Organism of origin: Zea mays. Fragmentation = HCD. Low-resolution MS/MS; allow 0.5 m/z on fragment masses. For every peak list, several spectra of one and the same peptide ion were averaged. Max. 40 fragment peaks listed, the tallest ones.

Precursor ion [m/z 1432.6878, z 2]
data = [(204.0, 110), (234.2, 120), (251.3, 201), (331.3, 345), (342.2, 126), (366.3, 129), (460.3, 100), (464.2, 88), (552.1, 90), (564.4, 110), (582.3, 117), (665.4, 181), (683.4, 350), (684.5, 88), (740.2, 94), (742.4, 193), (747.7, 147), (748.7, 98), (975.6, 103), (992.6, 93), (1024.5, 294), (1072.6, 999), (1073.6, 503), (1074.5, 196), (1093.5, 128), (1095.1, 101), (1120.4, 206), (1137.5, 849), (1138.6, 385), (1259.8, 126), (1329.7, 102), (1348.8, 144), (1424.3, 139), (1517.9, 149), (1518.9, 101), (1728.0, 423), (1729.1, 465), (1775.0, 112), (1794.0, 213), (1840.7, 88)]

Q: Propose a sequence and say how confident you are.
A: LHDSETPEDIPISTASVPAVTDEEPSK (confidence 0.99)

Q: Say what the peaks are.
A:
234.2: y2
251.3: b2
331.3: y3
366.3: b3
460.3: y4
564.4: b5-H2O
582.3: b5
665.4: b6-H2O
683.4: b6
684.5: b6 13C
975.6: y9
1024.5: b9
1072.6: y10
1073.6: y10 13C
1137.5: b10
1138.6: b10 13C
1329.7: y13 or b12-H2O
1517.9: y15
1518.9: y15 13C
1728.0: y17
1729.1: y17 13C
1775.0: b17-H2O

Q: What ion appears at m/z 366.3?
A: m/z 366.3 is assigned as b3, that is, the first 3 residues (LHD), charge 1+.

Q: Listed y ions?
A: y2, y3, y4, y9, y10, y15 and y17.

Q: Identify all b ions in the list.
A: b2, b3, b5, b6, b9 and b10.